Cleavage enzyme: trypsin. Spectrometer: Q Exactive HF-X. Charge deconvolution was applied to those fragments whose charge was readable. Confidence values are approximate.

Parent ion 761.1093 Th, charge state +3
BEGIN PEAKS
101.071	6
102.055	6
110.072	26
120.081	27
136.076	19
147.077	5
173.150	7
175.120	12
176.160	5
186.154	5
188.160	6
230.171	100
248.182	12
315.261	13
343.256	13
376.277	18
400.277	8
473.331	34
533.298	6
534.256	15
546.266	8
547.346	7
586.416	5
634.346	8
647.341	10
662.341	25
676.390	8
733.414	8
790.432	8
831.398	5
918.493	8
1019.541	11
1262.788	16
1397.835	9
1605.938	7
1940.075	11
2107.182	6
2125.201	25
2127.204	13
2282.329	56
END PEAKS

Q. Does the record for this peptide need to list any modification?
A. Yep: a TMT 6/10/11-plex tag on the N-terminus and a TMT 6/10/11-plex tag on K16.

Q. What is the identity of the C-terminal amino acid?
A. Lysine, symbol K.

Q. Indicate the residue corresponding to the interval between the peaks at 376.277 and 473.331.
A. It works out to 97.054, which fits proline (P) (residue mass 97.053).

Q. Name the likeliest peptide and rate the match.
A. (tmt)-LGFEGGQTPFYIRIPK(tmt)
Confidence in the match: 99%

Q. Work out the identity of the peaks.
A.
376.277	y(1)+
473.331	y(2)+
586.416	y(3)+
1262.788	y(8)+
1605.938	y(12)+
343.256	b(1)+
400.277	b(2)+
547.346	b(3)+
676.390	b(4)+
733.414	b(5)+
790.432	b(6)+
918.493	b(7)+
1019.541	b(8)+
315.261	a(1)+
101.071	Q immonium
102.055	E immonium
120.081	F immonium
136.076	Y immonium
230.171	intact tag